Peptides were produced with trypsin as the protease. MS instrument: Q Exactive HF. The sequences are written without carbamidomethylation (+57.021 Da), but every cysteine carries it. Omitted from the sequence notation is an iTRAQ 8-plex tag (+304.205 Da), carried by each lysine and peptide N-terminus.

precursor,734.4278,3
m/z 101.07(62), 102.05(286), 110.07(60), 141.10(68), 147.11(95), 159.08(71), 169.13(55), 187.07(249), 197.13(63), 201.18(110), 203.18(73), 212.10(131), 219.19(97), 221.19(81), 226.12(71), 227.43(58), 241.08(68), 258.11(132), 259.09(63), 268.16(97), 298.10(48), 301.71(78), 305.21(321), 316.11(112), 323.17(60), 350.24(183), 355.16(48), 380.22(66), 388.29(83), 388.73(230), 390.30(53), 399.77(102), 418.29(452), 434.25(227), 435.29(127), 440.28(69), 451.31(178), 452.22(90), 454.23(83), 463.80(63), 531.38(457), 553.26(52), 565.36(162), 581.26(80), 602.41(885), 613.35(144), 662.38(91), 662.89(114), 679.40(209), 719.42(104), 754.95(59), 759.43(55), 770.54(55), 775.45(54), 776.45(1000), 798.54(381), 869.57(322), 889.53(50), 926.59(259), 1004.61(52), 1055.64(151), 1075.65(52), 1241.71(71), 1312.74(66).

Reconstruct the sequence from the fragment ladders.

The precursor appears at m/z 734.4278 with charge 3+; its neutral mass is 2200.262 Da.

y series | from C-terminus | start H2O + H+ (19.018):
y1 451.31: +432.29 = K(+304.21)
y2 565.36: +114.05 = N
y3 679.40: +114.04 = N
y4 776.45: +97.05 = P
y5 889.53: +113.08 = L/I
Mass difference, last y ion to MH+: 1311.74 = a gap, left open

Here is the b series, read from the N-terminus and starting from a proton (1.007):
b1 418.29: +417.28 = L/I with the terminal +304.21
b2 531.38: +113.09 = L/I
b3 602.41: +71.03 = A
b5 798.54: +196.13 = a gap, perhaps P + V
b6 869.57: +71.03 = A
b7 926.59: +57.02 = G
b8 1055.64: +129.05 = E
b? 1241.71: +186.07 = a gap, perhaps W, or A + D, or E + G
b? 1312.74: +71.03 = A

The steps fix LLA[196.13 Da]AGE[186.07 Da]ALPNNK, where a mass stands for residues that they leave open. L is written for L/I.

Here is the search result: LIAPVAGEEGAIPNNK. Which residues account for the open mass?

Gap 196.13 -> PV (196.121)
Gap 186.07 -> EG (186.064)
The peptide's calculated mass is 2200.268 Da.

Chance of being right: 0.99
Identified fragments: imm(E) 102.05, GE-CO internal 159.08, PV-CO internal 169.13, GE internal 187.07, PV internal 197.13, PN internal 212.10, EE-H2O internal 241.08, AGE internal 258.11, EE internal 259.09, APV internal 268.16, GEE-H2O internal 298.10, intact tag 305.21, GEE internal 316.11, y4-NH3++ 380.22, y4++ 388.73, a1+ 390.30, b1+ 418.29, y1+ 451.31, PVAGE internal 454.23, b2+ 531.38, y2+ 565.36, b3+ 602.41, y3-NH3+ 662.38, y3+ 679.40, y4-NH3+ 759.43, a5+ 770.54, y4+ 776.45, b5+ 798.54, b6+ 869.57, y5+ 889.53, b7+ 926.59, b8+ 1055.64, b10+ 1241.71, b11+ 1312.74